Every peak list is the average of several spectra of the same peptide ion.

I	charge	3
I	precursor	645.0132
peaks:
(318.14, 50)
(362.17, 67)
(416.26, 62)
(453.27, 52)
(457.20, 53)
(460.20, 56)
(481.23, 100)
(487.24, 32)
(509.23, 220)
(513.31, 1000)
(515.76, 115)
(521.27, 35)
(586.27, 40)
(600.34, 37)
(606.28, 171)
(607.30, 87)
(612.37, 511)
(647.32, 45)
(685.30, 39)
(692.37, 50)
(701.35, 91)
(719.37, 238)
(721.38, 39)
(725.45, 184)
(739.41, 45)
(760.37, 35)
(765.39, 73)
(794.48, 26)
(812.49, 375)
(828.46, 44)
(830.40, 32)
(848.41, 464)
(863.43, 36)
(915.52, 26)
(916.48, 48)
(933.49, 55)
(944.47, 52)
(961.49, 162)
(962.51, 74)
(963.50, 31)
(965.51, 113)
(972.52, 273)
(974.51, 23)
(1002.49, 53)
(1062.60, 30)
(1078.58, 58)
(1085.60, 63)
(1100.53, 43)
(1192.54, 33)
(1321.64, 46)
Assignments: y3 +LQR at 416.26, y4 +P at 513.31, y5 +V at 612.37, y6 +L at 725.45, y7 +S at 812.49, y8 +C[Carbamidomethyl] at 972.52, y9 +L at 1085.60, b3 +PTY at 362.17, b4 +F at 509.23, b5 +P at 606.28, b6 +I at 719.37, b7 +E at 848.41, b8 +L at 961.49, b11 +C[Carbamidomethyl]SL at 1321.64, y7-18 at 794.48, b6-18 at 701.35, b7-18 at 830.40, a4 at 481.23, a8 at 933.49, int. PIEL at 453.27, int. FPIE at 487.24, int. YFPI at 521.27
ID: PTYFPIELC[Carbamidomethyl]SLVPLQR
Match confidence: confident
Modifications: carbamidomethylation on C9; Elemental formula: C90H141N21O24S; Monoisotopic mass: 1932.0179 Da

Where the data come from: Organism(s): Zea mays. Fragmentation method: CID.